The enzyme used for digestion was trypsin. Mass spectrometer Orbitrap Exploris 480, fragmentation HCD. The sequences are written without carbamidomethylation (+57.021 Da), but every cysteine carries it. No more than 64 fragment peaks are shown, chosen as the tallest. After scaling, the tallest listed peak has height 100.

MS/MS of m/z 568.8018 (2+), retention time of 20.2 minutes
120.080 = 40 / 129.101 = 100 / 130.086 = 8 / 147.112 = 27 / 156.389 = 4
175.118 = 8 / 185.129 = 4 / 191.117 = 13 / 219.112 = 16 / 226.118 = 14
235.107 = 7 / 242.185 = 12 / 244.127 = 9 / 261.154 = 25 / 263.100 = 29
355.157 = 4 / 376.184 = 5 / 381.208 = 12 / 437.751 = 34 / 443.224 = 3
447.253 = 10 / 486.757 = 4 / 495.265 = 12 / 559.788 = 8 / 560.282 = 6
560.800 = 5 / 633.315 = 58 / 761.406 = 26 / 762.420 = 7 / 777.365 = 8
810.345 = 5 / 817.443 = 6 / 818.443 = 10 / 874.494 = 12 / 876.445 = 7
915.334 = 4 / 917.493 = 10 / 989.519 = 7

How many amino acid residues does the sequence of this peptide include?
10 residues.

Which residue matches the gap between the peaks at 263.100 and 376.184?
A gap of 113.084 fits leucine or isoleucine (L/I), residue mass 113.084.

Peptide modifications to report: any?
No, there is none to report.

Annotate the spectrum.
y1 +K: 147.112
y2 +N: 261.154
y4 +SV: 447.253
y6 +GE: 633.315
y7 +K: 761.406
y7^2: 381.208
y8 +L: 874.494
y8^2: 437.751
y9 +D: 989.519
y9^2: 495.265
b2 +FD: 263.100
b3 +L: 376.184
b7: 777.365
b8 +V: 876.445
y1-H2O: 129.101
y1-NH3: 130.086
y2-NH3: 244.127
a2: 235.107
parent-H2O^2: 559.788
parent-NH3^2: 560.282
int. LK: 242.185
F immonium: 120.080

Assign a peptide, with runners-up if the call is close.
{"FDLKGESVNK": 0.99}

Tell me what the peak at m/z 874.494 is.
The signal at m/z 874.494 is annotated y8: the last 8 residues (LKGESVNK), charge 1+.

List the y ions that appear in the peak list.
y1, y2, y4, y6, y7, y8 and y9.